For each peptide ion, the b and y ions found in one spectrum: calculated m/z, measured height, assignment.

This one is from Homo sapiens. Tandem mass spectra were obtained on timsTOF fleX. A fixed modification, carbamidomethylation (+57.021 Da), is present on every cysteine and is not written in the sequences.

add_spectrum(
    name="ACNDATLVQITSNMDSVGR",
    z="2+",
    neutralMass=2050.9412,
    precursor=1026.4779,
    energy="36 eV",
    ms2={418.241: (0.65, "y4"), 461.145: (0.32, "b4"), 532.182: (0.62, "b5"), 533.268: (0.48, "y5"), 633.230: (0.75, "b6"), 746.314: (0.50, "b7"), 778.351: (0.48, "y7"), 845.382: (0.45, "b8"), 865.383: (1.00, "y8"), 966.431: (0.40, "y9"), 973.441: (0.09, "b9"), 1079.515: (0.19, "y10"), 1086.525: (0.27, "b10"), 1207.574: (0.49, "y11"), 1306.642: (0.25, "y12")}
)

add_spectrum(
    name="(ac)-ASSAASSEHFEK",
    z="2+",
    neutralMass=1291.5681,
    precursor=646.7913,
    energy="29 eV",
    ms2={359.156: (0.37, "b4"), 430.193: (0.45, "b5"), 517.225: (0.20, "b6"), 560.283: (0.34, "y4"), 604.257: (0.34, "b7"), 689.325: (0.63, "y5"), 776.357: (0.59, "y6"), 863.389: (0.55, "y7"), 870.359: (0.51, "b9"), 934.427: (0.60, "y8"), 1005.464: (1.00, "y9"), 1017.427: (0.33, "b10"), 1092.496: (0.49, "y10"), 1146.470: (0.18, "b11")}
)

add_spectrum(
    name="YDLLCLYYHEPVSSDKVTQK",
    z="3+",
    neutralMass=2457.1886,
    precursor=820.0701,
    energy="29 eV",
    ms2={279.098: (0.33, "b2"), 392.182: (0.40, "b3"), 446.740: (0.57, "y8++"), 505.266: (0.37, "b4"), 544.801: (0.61, "y10++"), 665.296: (0.38, "b5"), 677.852: (0.64, "y12++"), 759.383: (0.58, "y13++"), 778.380: (0.52, "b6"), 783.869: (1.00, "b12++"), 840.915: (0.73, "y14++"), 892.473: (0.54, "y8"), 897.457: (0.60, "y15++"), 941.444: (0.33, "b7"), 977.472: (0.70, "y16++"), 992.461: (0.43, "b16++"), 1034.014: (0.48, "y17++"), 1041.996: (0.81, "b17++"), 1088.595: (0.38, "y10"), 1090.556: (0.18, "y18++"), 1370.609: (0.20, "b10")}
)

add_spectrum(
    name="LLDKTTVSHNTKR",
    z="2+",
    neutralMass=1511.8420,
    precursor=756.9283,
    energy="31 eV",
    ms2={470.297: (1.00, "b4"), 655.363: (0.82, "y5"), 742.395: (0.15, "y6"), 841.464: (0.23, "y7"), 942.512: (0.64, "y8"), 1043.559: (0.25, "y9"), 1171.654: (0.10, "y10"), 1286.681: (0.75, "y11")}
)

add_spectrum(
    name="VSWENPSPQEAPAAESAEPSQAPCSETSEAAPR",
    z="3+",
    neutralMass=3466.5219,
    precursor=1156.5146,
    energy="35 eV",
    ms2={272.172: (0.30, "y2"), 343.209: (0.43, "y3"), 502.230: (0.35, "b4"), 602.767: (0.35, "y11++"), 616.273: (0.23, "b5"), 630.321: (0.28, "y6"), 794.357: (1.00, "y15++"), 800.357: (0.20, "b7"), 860.411: (0.29, "y8"), 937.913: (0.16, "y18++"), 1002.434: (0.25, "y19++"), 1025.469: (0.40, "b9"), 1037.953: (0.05, "y20++"), 1121.998: (0.34, "y22++"), 1154.511: (0.26, "b10"), 1157.516: (0.41, "y23++"), 1204.526: (0.05, "y11"), 1225.548: (0.20, "b11"), 1275.563: (0.04, "y12"), 1334.593: (0.21, "y26++"), 1587.707: (0.20, "y15")}
)

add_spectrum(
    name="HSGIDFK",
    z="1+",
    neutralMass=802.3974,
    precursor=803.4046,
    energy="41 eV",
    ms2={395.204: (1.00, "b4"), 510.231: (0.74, "b5"), 522.292: (0.72, "y4"), 579.314: (0.73, "y5"), 657.299: (0.65, "b6"), 666.346: (0.58, "y6")}
)

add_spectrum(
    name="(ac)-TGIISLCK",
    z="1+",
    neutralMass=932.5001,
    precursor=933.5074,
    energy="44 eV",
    ms2={307.143: (0.70, "y2"), 420.228: (1.00, "y3"), 427.255: (0.87, "b4"), 507.260: (0.61, "y4"), 514.287: (0.55, "b5"), 620.344: (0.55, "y5"), 627.371: (0.41, "b6"), 733.428: (0.71, "y6"), 787.402: (0.25, "b7")}
)